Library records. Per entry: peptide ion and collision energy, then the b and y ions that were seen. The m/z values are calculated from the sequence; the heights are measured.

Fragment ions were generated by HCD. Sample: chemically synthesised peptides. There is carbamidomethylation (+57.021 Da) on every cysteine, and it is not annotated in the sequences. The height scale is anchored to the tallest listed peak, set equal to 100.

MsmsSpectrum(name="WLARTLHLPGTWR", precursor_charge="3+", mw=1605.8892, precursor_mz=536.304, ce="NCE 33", peakList=[(175.119,16,"y1"),(300.171,2,"b2"),(308.664,24,"y5^2+"),(361.198,1,"y2"),(365.206,2,"y6^2+"),(371.224,1,"b6^2+"),(439.753,40,"b7^2+"),(462.246,2,"y3"),(496.295,8,"b8^2+"),(519.267,11,"y4"),(616.320,100,"y5"),(654.370,11,"y11^2+"),(710.912,10,"y12^2+"),(729.404,9,"y6"),(741.441,22,"b6"),(866.463,1,"y7"),(878.500,20,"b7"),(991.584,4,"b8")])

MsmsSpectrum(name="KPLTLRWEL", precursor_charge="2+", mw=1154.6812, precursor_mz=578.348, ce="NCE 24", peakList=[(132.102,2,"y1"),(226.155,13,"b2"),(339.239,8,"b3"),(440.287,4,"b4"),(447.224,2,"y3"),(448.279,3,"b7^2+"),(512.801,32,"b8^2+"),(514.300,76,"y8^2+"),(553.371,2,"b5"),(603.325,4,"y4"),(709.472,3,"b6"),(716.409,9,"y5"),(817.457,27,"y6"),(930.541,35,"y7"),(1027.594,100,"y8")])

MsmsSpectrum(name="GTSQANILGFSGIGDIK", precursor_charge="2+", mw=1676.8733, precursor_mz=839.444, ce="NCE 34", peakList=[(147.113,61,"y1"),(159.076,24,"b2"),(260.197,42,"y2"),(375.224,9,"y3"),(432.245,48,"y4"),(545.329,13,"y5"),(559.247,7,"b6"),(602.351,26,"y6"),(689.383,48,"y7"),(836.451,15,"y8"),(893.473,100,"y9"),(1006.557,97,"y10"),(1119.641,21,"y11"),(1233.684,24,"y12"),(1304.721,19,"y13")])

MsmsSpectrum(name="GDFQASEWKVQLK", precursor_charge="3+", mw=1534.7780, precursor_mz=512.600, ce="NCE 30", peakList=[(147.113,13,"y1"),(173.056,13,"b2"),(260.197,10,"y2"),(308.213,2,"y5^2+"),(320.124,2,"b3"),(388.255,5,"y3"),(401.253,16,"y6^2+"),(465.774,6,"y7^2+"),(487.324,15,"y4"),(509.290,24,"y8^2+"),(544.809,100,"y9^2+"),(608.838,29,"y10^2+"),(615.419,15,"y5"),(682.372,35,"y11^2+"),(801.498,16,"y6"),(930.541,7,"y7"),(1017.573,13,"y8"),(1088.610,13,"y9")])

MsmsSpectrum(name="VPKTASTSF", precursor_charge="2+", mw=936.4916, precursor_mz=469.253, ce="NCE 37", peakList=[(166.086,100,"y1"),(197.128,6,"b2"),(253.118,41,"y2"),(325.223,2,"b3"),(354.166,2,"y3"),(419.719,4,"y8^2+"),(426.271,3,"b4"),(441.198,1,"y4"),(497.308,3,"b5"),(584.340,6,"b6"),(613.283,3,"y6"),(685.388,7,"b7"),(741.378,9,"y7"),(772.420,5,"b8"),(838.430,16,"y8")])